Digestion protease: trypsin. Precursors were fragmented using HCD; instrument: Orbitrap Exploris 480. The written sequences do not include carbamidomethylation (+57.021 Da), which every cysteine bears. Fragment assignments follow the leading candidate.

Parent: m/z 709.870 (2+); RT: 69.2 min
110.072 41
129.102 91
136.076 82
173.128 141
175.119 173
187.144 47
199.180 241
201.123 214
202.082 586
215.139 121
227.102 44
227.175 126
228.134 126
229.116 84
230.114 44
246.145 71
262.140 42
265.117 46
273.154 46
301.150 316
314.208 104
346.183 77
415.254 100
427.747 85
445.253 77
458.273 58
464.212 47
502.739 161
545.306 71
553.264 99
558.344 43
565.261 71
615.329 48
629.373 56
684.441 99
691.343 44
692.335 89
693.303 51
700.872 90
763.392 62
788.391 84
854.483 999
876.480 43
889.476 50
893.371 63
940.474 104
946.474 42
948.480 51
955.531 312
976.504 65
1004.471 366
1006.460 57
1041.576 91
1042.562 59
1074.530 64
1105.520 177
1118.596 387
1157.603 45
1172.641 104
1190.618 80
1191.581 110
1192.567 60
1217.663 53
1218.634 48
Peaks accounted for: y1 = 175.119, y3 = 346.183, y4 = 445.253, y6 = 629.373, y8 = 854.483, y8++ = 427.747, y9 = 955.531, y10 = 1118.596, y11 = 1217.663, b2 = 202.082, b3 = 301.150, b4 = 464.212, b5 = 565.261, a3 = 273.154, parent-H2O++ = 700.872, int(YT) = 265.117, imm(Y) = 136.076
Sequences that fit:
1) SNVYTPQAIVNGR: 0.99
Theoretical neutral mass: 1417.7314 Da | Cleavages seen: 8 of 12 | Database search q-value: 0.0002 | Measured neutral mass: 1417.725 Da | Order taken from the database: S1-N2, P6-Q7, A8-I9, N11-G12
Likely interfering peptide: SLITPEM(+15.99)QAAVDK (2+), giving b2 = 201.123, y2 = 262.140, b3 = 314.208, b4 = 415.254, y9 = 1004.471, y10 = 1105.520